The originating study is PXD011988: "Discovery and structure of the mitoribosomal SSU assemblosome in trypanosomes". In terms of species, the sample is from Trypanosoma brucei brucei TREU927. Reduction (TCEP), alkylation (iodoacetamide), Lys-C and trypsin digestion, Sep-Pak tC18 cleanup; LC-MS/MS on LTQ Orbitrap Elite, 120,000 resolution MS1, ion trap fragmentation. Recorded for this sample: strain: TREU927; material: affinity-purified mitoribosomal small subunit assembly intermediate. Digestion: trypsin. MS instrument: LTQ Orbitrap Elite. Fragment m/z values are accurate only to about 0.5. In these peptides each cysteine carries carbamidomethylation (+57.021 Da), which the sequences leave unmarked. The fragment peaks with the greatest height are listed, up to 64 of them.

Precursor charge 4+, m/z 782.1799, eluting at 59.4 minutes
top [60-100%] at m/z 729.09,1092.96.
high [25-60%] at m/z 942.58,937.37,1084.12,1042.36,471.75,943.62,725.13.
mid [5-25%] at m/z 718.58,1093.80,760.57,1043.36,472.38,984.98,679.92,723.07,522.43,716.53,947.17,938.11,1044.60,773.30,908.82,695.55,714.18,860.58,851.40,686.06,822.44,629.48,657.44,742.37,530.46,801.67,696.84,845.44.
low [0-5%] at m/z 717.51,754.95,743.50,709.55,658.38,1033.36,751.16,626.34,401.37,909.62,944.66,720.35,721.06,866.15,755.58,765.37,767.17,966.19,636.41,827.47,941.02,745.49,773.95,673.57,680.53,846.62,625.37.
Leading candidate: VLPLTHQLNAHTYIVDGPITPESVELLR - confident, 99%
Calculated monoisotopic mass: 3124.6921 Da
Error: -0.5 ppm
Intensity explained: 53%
Backbone bonds with an ion: 11 of 27
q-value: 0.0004
Measured neutral mass: 3124.690 Da
Ions assigned: 729.09 = b20+++; 1092.96 = b20++; 942.58 = y8+; 937.37 = b17++; 1042.36 = b19++; 471.75 = y8++; 943.62 = y8+ iso1; 522.43 = y9++; 716.53 = y6+; 947.17 = b26+++; 908.82 = b16++; 629.48 = y5+; 530.46 = y4+; 801.67 = b14++; 845.44 = y7+; 717.51 = y6+ iso1; 401.37 = y3+; 846.62 = y7+ iso1